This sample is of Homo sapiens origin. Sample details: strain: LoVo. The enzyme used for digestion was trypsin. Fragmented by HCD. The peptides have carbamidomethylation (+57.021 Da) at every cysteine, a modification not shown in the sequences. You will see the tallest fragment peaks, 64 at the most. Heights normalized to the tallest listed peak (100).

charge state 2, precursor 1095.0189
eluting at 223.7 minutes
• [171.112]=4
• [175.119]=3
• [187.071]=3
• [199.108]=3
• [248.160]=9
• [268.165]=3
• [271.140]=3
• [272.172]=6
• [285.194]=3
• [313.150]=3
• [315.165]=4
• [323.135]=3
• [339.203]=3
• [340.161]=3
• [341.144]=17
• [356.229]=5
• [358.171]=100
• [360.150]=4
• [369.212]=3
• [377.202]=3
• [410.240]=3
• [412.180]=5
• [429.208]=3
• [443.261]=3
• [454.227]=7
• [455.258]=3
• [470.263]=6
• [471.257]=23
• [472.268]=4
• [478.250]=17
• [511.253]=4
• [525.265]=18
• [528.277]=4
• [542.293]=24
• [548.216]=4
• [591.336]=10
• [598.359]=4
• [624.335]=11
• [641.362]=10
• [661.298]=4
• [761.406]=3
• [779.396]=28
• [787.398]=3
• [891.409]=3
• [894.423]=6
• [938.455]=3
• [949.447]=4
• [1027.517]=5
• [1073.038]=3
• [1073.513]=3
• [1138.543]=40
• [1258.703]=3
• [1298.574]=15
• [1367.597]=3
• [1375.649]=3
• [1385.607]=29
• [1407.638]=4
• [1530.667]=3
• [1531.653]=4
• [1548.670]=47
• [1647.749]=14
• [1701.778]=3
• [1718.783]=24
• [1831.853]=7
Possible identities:
* DAK(carb)IAVYSCPFDGMITETK (50%)
* (carb)-DAKIAVYSCPFDGMITETK (50%)
Protein: T-complex protein 1 subunit theta (CCT8, P50990); Location: 236-254; Taxon: Homo sapiens; Neutral mass: 2188.023 Da
Peak assignments for the first candidate: [(171.11, "int. AV"), (187.07, "b2"), (248.16, "y2"), (285.19, "int. K(carb)I"), (340.16, "b3-H2O"), (341.14, "b3-NH3"), (356.23, "int. AK(carb)I"), (358.17, "b3"), (377.20, "y3"), (443.26, "a4"), (454.23, "b4-NH3"), (471.26, "b4"), (478.25, "y4"), (525.27, "b5-NH3"), (542.29, "b5"), (548.22, "int. PFDGM"), (591.34, "y5"), (624.34, "b6-NH3"), (641.36, "b6"), (661.30, "int. PFDGMI"), (779.40, "y7"), (787.40, "b7-NH3"), (894.42, "y8"), (1138.54, "y10"), (1298.57, "y11"), (1367.60, "y12-H2O"), (1385.61, "y12"), (1530.67, "y13-H2O"), (1531.65, "y13-NH3"), (1548.67, "y13"), (1647.75, "y14"), (1718.78, "y15"), (1831.85, "y16")]